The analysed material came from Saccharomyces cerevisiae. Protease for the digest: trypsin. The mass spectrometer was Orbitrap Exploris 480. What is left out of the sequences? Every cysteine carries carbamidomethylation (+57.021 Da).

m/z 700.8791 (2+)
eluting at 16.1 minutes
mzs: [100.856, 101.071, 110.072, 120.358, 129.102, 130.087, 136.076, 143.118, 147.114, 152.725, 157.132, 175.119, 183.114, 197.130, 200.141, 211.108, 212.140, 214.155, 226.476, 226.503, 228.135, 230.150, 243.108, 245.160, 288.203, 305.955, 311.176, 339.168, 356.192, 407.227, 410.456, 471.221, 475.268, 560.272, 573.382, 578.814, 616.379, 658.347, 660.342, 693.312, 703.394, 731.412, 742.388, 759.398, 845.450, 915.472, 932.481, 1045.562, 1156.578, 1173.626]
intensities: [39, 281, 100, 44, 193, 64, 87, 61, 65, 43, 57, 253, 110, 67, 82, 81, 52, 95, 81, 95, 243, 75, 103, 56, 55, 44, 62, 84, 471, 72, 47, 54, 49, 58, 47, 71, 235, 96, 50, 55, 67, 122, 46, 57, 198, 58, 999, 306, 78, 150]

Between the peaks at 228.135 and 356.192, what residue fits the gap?
Gap 128.057: glutamine (Q), residue mass 128.059.

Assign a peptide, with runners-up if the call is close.
- LNQISNDTQVIR	very high

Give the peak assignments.
101.07: Imm-Q; 175.12: y1; 200.14: a2; 211.11: b2-NH3; 228.14: b2; 243.11: internal NQ; 288.20: y2; 339.17: b3-NH3; 356.19: b3; 616.38: y5; 731.41: y6; 845.45: y7; 932.48: y8; 1045.56: y9; 1173.63: y10

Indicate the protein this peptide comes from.
Enhancer of polycomb-like protein 1 (EPL1, P43572), residues 729 to 740.